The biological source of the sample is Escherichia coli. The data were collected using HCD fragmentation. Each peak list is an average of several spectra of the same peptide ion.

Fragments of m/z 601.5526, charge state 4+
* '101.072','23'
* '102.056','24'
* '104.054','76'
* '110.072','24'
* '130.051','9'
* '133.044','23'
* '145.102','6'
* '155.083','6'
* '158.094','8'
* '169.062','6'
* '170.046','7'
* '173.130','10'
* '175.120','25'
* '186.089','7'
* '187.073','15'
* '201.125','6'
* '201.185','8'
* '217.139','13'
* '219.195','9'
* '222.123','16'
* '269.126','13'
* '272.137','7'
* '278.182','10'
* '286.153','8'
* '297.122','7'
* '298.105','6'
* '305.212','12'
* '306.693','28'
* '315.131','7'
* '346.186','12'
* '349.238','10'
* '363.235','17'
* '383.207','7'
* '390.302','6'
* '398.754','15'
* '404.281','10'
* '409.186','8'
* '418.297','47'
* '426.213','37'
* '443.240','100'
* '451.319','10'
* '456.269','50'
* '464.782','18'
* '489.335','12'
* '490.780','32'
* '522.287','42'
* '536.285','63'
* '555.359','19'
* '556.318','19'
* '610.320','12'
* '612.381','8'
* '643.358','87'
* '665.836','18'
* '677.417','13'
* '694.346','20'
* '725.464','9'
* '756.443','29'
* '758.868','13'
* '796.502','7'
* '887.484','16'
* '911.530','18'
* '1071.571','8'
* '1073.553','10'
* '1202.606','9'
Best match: [+304.2054]-IHGLADC[+57.0215]MQGEMISLPGNR (99%)
Chemical formula: C93[13C]7H167N30[15N]O31S3
Calculated monoisotopic mass: 2402.1812 Da
Backbone bonds with an ion: 17 of 18
From protein: ATP synthase subunit alpha (atpA, P0ABB0)
Residues: 41-59
Residues whose order the peaks leave open: G17-N18
Assignments:
mz,ion
443.240,y_4
643.358,y_6
104.054,imm M
536.285,b_7++
456.269,b_6++
418.297,b_1
426.213,y_4-NH3
756.443,y_7
306.693,b_3++
175.120,y_1
110.072,imm H
102.056,imm E
133.044,imm C(cam)
101.072,imm Q
694.346,b_10++
556.318,y_5
555.359,b_2
911.530,b_6
665.836,b_9++
363.235,b_4++
887.484,y_8
222.123,y_4++
187.073,internal AD
398.754,b_5++
758.868,b_11++
269.126,internal PGN
305.212,cleaved tag
346.186,y_3
173.130,internal IS-CO
278.182,b_2++
1073.553,y_10
725.464,b_4
1202.606,b_8
612.381,b_3
1071.571,b_7
158.094,y_1-NH3
796.502,b_5
315.131,internal QGE
297.122,internal QGE-H2O
186.089,internal QG
272.137,y_2-NH3
390.302,a_1
201.125,internal IS
155.083,internal PG